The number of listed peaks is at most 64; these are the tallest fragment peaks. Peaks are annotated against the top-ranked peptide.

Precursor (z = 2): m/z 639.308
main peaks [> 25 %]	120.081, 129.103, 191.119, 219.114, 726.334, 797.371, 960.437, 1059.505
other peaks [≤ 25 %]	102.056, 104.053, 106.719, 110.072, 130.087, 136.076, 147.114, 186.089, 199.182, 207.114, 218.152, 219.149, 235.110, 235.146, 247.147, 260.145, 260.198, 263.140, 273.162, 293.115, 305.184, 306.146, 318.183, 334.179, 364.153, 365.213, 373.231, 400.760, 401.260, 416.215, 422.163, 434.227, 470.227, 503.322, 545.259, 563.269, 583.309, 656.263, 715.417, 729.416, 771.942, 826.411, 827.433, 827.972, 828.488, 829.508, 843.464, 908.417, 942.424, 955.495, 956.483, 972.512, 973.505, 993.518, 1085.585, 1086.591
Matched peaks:
m/z 102.06: imm E
m/z 120.08: imm F
m/z 129.10: y1-18
m/z 130.09: y1-17
m/z 136.08: imm Y
m/z 147.11: y1
m/z 191.12: a2
m/z 207.11: int. YA-28
m/z 218.15: y2
m/z 219.11: b2
m/z 219.15: int. FV-28
m/z 235.11: int. YA
m/z 235.15: int. VY-28
m/z 247.15: int. FV
m/z 263.14: int. VY
m/z 293.12: int. YE
m/z 305.18: y3
m/z 318.18: b3
m/z 334.18: int. VYA
m/z 364.15: int. AYE
m/z 416.22: y4-18
m/z 434.23: y4
m/z 545.26: y5-18
m/z 563.27: y5
m/z 726.33: y6
m/z 797.37: y7
m/z 942.42: y8-18
m/z 960.44: y8
m/z 1059.51: y9
Call: AFVYAYEESAK, 99%
Mods: none | Formula: C60H84N12O19 | Calculated mass: 1276.5976 Da | Matched intensity: 81% | From protein: PrkA serine protein kinase C-terminal domain (DEACI_1900, A0A8S0XBH5) | Protein positions: 481-491 | Organism: Acididesulfobacillus acetoxydans | Order not fixed by the main ion series: A1-F2
Probable second peptide in the scan: MKIKDVIIENPEKDLK (3+, m/z 638.37): b2 260.15, y2 260.20, b3 373.23, y4 503.32, b6 715.42, y6 729.42, y7 843.46, y9 1085.59

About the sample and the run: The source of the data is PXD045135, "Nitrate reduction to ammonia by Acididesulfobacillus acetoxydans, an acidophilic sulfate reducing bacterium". Sample source (organism): Acididesulfobacillus acetoxydans. The sample: strain: DSM 29876; material: cells; medium: anoxic basal medium with glycerol and yeast extract; time: mid-exponential phase; treatment: sulfate as electron acceptor (20 mM sulfate). The protein sample was treated with trypsin for digestion. Fragmentation: HCD; instrument: Orbitrap Exploris 480.